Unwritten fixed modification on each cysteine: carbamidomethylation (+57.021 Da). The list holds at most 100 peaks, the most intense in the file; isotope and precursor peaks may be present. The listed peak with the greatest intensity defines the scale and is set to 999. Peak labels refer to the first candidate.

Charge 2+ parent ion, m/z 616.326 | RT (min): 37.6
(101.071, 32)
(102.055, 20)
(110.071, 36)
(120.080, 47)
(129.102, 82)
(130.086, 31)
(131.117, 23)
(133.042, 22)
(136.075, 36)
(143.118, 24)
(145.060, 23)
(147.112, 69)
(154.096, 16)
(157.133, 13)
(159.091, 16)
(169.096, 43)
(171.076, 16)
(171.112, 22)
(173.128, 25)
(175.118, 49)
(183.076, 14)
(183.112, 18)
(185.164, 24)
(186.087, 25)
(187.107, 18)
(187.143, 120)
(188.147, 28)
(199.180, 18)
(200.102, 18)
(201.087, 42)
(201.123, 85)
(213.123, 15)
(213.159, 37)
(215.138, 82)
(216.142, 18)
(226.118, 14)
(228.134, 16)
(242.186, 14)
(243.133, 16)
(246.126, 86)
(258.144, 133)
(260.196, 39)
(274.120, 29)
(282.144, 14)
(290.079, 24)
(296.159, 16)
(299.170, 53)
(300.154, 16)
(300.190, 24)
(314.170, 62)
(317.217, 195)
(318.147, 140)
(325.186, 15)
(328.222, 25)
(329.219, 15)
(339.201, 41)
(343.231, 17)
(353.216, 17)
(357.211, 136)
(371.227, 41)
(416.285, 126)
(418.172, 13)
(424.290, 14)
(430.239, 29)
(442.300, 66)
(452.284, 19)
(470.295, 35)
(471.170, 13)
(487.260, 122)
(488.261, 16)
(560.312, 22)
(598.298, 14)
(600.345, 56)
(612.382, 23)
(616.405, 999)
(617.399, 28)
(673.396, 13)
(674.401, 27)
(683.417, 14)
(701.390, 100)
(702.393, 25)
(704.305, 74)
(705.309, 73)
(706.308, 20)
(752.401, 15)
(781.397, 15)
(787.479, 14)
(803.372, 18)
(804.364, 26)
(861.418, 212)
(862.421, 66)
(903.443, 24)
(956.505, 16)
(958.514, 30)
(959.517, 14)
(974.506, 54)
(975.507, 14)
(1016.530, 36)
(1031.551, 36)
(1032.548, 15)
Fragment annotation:
- 861.418: y8+
- 258.144: b3+
- 487.260: y5+
- 701.390: y7+
- 862.421: y8+ iso1
- 600.345: y6+
- 974.506: y9+
- 175.118: y1+
- 371.227: b4+
- 339.201: int(IGPA)
- 430.239: y4+
- 702.393: y7+ iso1
- 145.060: b2+
- 133.042: Imm-C(cam)
- 343.231: a4+
- 353.216: b4-H2O+
- 488.261: y5+ iso1
- 226.118: int(GPA)
- 975.507: y9+ iso1
Rank 1: SGLICTIGPASR - 99%
Elemental formula: C51H90N16O17S
Backbone bonds with an ion: 8 of 11
Measured neutral mass: 1230.637 Da
Order not fixed by the main ion series: S1-G2, P9-S11

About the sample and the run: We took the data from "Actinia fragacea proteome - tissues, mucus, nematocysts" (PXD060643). The sample was taken from Actinia fragacea. Peptides were generated by digestion with trypsin. Instrument = Q Exactive HF; fragmentation = HCD.